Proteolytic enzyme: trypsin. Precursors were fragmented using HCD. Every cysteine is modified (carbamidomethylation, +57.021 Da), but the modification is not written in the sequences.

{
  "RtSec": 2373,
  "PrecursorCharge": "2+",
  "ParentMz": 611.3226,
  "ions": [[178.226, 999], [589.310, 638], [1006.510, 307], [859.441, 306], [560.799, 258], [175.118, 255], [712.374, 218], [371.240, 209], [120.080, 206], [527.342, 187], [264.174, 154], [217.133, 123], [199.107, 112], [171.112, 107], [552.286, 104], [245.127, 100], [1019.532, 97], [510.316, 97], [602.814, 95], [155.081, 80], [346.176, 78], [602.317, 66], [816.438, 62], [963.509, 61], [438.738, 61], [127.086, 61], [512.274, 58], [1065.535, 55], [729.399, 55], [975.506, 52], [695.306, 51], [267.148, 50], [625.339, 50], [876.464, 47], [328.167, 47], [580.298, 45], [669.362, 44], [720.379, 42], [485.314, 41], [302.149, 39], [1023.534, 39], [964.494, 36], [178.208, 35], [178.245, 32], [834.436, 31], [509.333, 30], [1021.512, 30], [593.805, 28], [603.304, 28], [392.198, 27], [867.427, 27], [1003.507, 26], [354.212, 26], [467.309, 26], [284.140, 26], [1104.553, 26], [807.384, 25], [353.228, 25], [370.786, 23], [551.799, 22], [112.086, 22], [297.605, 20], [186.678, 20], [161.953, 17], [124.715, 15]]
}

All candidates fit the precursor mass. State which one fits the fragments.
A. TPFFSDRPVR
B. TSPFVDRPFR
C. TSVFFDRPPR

A.

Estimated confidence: 99%
Peak labels: 1006.510 y8-NH3, 859.441 y7-NH3, 560.799 y9^2, 175.118 y1, 712.374 y6-NH3, 371.240 y3, 120.080 immonium F, 527.342 y4, 217.133 PF-CO internal, 199.107 b2, 171.112 a2, 552.286 y9-NH3^2, 245.127 PF internal, 510.316 y4-NH3, 602.814 parent-NH3^2, 346.176 b3, 602.317 parent-H2O^2, 438.738 y7^2, 512.274 y8^2, 729.399 y6, 695.306 b6, 625.339 y5-NH3, 876.464 y7, 328.167 b3-H2O, 1023.534 y8, 509.333 y4-H2O, 392.198 PFF internal, 354.212 y3-NH3, 353.228 y3-H2O, 551.799 y9-H2O^2, 112.086 immonium R-NH3